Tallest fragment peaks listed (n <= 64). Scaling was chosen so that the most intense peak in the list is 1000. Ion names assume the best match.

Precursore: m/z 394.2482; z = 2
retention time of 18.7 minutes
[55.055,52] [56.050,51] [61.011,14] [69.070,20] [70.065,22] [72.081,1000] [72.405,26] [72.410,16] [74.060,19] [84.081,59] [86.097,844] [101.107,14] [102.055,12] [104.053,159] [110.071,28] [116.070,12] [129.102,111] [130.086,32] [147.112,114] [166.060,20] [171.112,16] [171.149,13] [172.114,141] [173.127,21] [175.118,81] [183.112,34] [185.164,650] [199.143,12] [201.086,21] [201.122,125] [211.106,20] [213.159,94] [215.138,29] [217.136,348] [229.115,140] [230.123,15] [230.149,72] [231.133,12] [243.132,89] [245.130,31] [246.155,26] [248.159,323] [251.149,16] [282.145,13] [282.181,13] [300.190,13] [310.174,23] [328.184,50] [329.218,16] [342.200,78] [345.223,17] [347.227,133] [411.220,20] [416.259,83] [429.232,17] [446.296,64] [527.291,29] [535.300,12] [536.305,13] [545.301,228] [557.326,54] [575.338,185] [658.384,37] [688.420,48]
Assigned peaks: {"immonium V": 72.08, "immonium T": 74.06, "immonium K-NH3": 84.08, "immonium L/I": 86.10, "immonium K": 101.11, "immonium E": 102.06, "y1-H2O+": 129.10, "y1-NH3+": 130.09, "y1+": 147.11, "int. VV-CO": 171.15, "int. VT-CO": 173.13, "int. VT-H2O": 183.11, "a2+": 185.16, "int. VV": 199.14, "int. VT": 201.12, "int. EV-H2O": 211.11, "b2+": 213.16, "y4-NH3++": 215.14, "int. EV": 229.12, "y2-H2O+": 230.15, "y2-NH3+": 231.13, "int. IE": 243.13, "y2+": 248.16, "int. VVT-H2O": 282.18, "int. VVT": 300.19, "int. EVV-H2O": 310.17, "int. EVV": 328.18, "y3-H2O+": 329.22, "b3+": 342.20, "y3+": 347.23, "int. EVVT": 429.23, "y4+": 446.30, "y5-H2O+": 557.33, "y5+": 575.34, "y6+": 688.42}
Best hit: VIEVVTK (0.99)
Modifications: none | Formula: C36H66N8O11 | Monoisotopic mass: 786.4851 Da | Intensity explained: 74% | Bond coverage: 6 of 6 | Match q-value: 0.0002 | Taxon: Nitrospira moscoviensis | Observed mass: 786.482 Da
Probably co-isolated: MIEAVAR/2 at m/z 395.22, with y1+ 175.12, b2+ 245.13, y2+ 246.16, y3+ 345.22, y4+ 416.26, y5+ 545.30, y6+ 658.38

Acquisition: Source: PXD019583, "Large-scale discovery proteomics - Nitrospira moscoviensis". This sample is of Nitrospira moscoviensis origin. The peptides come from proteins digested with trypsin. Which instrument? Q Exactive.